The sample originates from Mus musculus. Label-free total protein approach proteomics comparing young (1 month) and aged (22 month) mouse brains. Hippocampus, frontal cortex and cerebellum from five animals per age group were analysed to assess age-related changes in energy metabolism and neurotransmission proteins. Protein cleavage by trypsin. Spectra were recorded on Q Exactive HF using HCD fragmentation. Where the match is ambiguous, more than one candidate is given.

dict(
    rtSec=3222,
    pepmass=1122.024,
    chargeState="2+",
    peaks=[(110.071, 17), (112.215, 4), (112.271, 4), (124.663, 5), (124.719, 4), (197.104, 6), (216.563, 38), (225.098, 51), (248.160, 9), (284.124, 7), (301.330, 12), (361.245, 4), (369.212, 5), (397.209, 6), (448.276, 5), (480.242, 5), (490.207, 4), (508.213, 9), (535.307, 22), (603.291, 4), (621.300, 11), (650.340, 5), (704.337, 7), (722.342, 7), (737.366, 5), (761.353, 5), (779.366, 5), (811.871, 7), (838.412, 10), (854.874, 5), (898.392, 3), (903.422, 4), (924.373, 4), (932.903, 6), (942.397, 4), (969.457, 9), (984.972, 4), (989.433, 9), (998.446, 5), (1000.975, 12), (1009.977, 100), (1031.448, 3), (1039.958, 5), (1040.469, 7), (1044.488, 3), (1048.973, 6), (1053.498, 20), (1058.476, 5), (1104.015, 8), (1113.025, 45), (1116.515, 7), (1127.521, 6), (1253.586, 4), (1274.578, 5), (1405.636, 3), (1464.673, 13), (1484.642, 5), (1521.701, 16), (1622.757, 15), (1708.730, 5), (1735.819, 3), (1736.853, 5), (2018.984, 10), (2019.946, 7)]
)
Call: HSPGEITGPGGHFMTSDSSLTK - 99%
Modified residues: none
Formula: C95H147N27O34S
Theoretical neutral mass: 2242.0324 Da
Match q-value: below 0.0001
Source protein: Microtubule-associated protein 1A (Map1a, Q9QYR6)
Order taken from the database: P3-E5, P9-G11
Annotated peaks: 110.071 (H immonium); 197.104 (a2+); 225.098 (b2+); 248.160 (y2+); 284.124 (int. PGE); 361.245 (y3+); 369.212 (int. ITGP); 397.209 (int. PGEI); 448.276 (y4+); 490.207 (b5-H2O+); 508.213 (b5+); 535.307 (y5+); 603.291 (b6-H2O+); 621.300 (b6+); 650.340 (y6+); 704.337 (b7-H2O+); 722.342 (b7+); 737.366 (y7+); 761.353 (y15++); 779.366 (b8+); 811.871 (y16++); 838.412 (y8+); 854.874 (b17++); 898.392 (b18++); 932.903 (b19-H2O++); 969.457 (y9+); 989.433 (b20-H2O++); 998.446 (b20++); 1000.975 (y20-H2O++); 1009.977 (y20++); 1039.958 (b21-H2O++); 1040.469 (b21-H2O++ iso1); 1044.488 (y21-H2O++); 1048.973 (b21++); 1053.498 (y21++); 1113.025 (parent-H2O++); 1116.515 (y10+); 1127.521 (b12+); 1253.586 (y11+); 1274.578 (b13+); 1405.636 (b14+); 1464.673 (y14+); 1521.701 (y15+); 1622.757 (y16+); 1708.730 (b17+); 1735.819 (y17+); 2018.984 (y20+)